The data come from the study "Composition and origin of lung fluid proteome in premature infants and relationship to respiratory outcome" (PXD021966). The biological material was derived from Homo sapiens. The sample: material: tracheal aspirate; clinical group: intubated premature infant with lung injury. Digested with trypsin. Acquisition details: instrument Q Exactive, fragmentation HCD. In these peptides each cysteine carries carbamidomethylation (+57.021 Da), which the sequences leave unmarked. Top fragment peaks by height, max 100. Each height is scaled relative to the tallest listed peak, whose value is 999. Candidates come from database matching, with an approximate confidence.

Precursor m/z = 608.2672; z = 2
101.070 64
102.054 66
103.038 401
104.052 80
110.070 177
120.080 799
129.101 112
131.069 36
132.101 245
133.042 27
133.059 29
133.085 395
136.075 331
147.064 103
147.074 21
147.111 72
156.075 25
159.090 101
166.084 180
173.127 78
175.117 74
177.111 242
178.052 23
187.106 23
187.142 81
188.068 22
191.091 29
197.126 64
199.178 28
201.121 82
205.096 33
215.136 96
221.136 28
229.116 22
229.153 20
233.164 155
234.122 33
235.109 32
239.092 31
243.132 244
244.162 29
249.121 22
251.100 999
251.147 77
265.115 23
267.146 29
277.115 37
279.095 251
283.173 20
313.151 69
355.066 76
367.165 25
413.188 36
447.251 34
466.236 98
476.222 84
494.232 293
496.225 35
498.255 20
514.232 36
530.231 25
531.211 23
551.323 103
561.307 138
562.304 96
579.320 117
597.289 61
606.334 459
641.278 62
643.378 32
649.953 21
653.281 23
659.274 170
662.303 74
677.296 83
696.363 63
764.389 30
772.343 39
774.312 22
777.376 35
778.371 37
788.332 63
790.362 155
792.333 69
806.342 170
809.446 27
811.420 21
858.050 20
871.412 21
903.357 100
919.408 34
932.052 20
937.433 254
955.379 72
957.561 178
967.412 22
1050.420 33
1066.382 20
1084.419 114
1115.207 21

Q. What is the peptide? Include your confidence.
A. DYFGAHTYEL - 99%

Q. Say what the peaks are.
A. 251.100 a2 | 120.080 imm F | 136.075 imm Y | 937.433 y8 | 279.095 b2 | 132.101 y1 | 243.132 y2-H2O | 110.070 imm H | 790.362 y7 | 1084.419 b9 | 662.303 y5 | 955.379 b8 | 792.333 b7 | 102.054 imm E | 772.343 y7-H2O | 413.188 internal FGAH | 919.408 y8-H2O | 367.165 internal GAHT | 531.211 internal HTYE | 774.312 b7-H2O

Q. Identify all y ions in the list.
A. y1, y5, y7 and y8.

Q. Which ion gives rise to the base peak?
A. m/z 251.100 represents a2, namely the first 2 residues (DY), charge 1+, minus CO.

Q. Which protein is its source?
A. 6-phosphogluconate dehydrogenase, decarboxylating (PGD, P52209), residues 448 to 457.

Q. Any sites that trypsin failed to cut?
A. Zero.